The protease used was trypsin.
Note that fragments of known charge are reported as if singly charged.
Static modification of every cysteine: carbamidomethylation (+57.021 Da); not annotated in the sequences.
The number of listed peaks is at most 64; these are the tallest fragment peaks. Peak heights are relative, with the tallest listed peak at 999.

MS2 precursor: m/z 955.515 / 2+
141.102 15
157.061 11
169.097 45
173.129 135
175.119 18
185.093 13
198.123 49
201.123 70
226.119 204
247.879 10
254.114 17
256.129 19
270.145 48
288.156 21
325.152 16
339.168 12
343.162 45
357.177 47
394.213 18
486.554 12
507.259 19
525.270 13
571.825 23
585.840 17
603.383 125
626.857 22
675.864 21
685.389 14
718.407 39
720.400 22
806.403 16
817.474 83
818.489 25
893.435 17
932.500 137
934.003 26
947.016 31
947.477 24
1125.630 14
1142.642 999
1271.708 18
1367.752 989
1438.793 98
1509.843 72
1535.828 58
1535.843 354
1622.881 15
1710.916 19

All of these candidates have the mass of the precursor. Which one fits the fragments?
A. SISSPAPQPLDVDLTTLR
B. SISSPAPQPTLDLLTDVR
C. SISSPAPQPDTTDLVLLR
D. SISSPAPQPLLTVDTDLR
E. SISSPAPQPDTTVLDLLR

Answer: A, SISSPAPQPLDVDLTTLR.

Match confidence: 99%
Peak identities: int PA-CO = 141.102, int PA = 169.097, a2 = 173.129, y1 = 175.119, int SP = 185.093, int PQ-CO = 198.123, b2 = 201.123, int PQ = 226.119, int SPA = 256.129, b3-H2O = 270.145, b3 = 288.156, int SSPA = 343.162, b4-H2O = 357.177, b6-H2O = 525.270, y10++ = 571.825, y5 = 603.383, y11-H2O++ = 626.857, y12-NH3++ = 675.864, y6 = 718.407, y7 = 817.474, y8 = 932.500, y10-NH3 = 1125.630, y10 = 1142.642, y12 = 1367.752, y13 = 1438.793, y14 = 1535.843, y15 = 1622.881